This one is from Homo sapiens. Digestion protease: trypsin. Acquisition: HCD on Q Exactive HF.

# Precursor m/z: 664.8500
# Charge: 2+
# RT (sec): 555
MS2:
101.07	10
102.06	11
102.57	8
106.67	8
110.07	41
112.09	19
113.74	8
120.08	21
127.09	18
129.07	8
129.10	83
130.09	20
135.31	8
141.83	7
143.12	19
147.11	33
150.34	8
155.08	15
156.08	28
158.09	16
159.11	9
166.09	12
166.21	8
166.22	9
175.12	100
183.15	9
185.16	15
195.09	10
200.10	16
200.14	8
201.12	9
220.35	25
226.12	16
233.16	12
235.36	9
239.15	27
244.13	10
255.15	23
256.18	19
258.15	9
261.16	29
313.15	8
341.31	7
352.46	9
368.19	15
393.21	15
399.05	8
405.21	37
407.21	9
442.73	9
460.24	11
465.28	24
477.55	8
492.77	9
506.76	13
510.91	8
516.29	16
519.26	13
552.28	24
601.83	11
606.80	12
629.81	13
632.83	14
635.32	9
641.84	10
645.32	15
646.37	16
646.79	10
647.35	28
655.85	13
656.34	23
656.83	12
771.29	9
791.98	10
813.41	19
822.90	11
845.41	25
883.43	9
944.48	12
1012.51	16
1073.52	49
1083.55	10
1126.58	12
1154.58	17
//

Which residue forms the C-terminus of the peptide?
Arginine (R).

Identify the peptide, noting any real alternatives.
{"VREVAEEAQAAR": 0.99}

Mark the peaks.
imm(Q) 101.07; imm(E) 102.06; imm(R-NH3) 112.09; y1-NH3+ 158.09; y1+ 175.12; b2-NH3+ 239.15; b2+ 256.18; b3-NH3+ 368.19; b7++ 407.21; b8++ 442.73; b9++ 506.76; y5+ 516.29; y11-NH3++ 606.80; y6+ 645.32; precursor-H2O++ 655.85; precursor-NH3++ 656.34; b7+ 813.41; y8+ 845.41; y9+ 944.48; b9+ 1012.51; y10+ 1073.52; b10+ 1083.55; a11+ 1126.58; b11+ 1154.58